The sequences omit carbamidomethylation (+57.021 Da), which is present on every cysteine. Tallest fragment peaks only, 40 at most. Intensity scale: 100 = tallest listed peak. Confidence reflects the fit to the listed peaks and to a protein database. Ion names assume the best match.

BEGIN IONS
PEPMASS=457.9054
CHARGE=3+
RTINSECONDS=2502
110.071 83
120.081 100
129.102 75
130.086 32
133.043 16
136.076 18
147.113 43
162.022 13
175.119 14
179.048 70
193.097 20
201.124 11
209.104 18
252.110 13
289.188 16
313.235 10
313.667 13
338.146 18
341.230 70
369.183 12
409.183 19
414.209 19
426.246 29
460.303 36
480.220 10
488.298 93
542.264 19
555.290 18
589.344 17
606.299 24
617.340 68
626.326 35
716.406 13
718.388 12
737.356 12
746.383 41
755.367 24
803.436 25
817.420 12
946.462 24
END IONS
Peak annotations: 120.081 -> imm(F) | 488.298 -> b4 | 110.071 -> imm(H) | 129.102 -> y1-H2O | 341.230 -> b3 | 617.340 -> b5 | 147.113 -> y1 | 746.383 -> b6 | 460.303 -> a4 | 626.326 -> y6 | 130.086 -> y1-NH3 | 426.246 -> y4 | 755.367 -> y7 | 946.462 -> b8 | 542.264 -> b9++ | 409.183 -> internal AEHA | 555.290 -> y5 | 338.146 -> internal AEH | 209.104 -> internal HA | 589.344 -> a5 | 289.188 -> y3 | 313.667 -> y6++ | 817.420 -> b7 | 718.388 -> a6 | 369.183 -> y7-H2O++ | 737.356 -> y7-H2O | 201.124 -> y2-NH3 | 313.235 -> a3
Potential peptides: {"RIAFEEAEHAAK": 0.99}
Modified residues: none
Monoisotopic mass: 1370.6943 Da
Precursor mass error: +0.1 ppm
Explained intensity: 79%
Bonds covered: 8 of 11
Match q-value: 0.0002
Precursor neutral mass: 1370.694 Da

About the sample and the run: Proteins were subjected to digestion with trypsin. Acquired on Orbitrap Exploris 480 with HCD.